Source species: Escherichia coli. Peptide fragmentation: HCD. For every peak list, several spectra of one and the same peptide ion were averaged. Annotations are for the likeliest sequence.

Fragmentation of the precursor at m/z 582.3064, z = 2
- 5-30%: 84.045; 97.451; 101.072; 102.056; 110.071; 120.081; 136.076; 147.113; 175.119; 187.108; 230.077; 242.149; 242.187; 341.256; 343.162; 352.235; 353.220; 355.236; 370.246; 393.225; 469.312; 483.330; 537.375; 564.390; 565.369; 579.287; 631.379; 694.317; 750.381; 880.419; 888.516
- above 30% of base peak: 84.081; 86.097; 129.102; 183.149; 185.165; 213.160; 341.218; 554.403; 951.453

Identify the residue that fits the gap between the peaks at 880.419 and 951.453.
The peaks are 71.034 apart, matching alanine (A) with residue mass 71.037.

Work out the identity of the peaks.
- 175.119: y1 +R
- 393.225: y3 +FA
- 579.287: y5 +AD
- 694.317: y6 +N[+0.9840]
- 880.419: y8 +SV
- 951.453: y9 +A
- 213.160: b2 +VI
- 353.220: b4-H2O
- 185.165: a2
- 86.097: immonium L/I
- 120.081: immonium F

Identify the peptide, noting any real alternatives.
VIASVN[+0.9840]ADFAR [99%]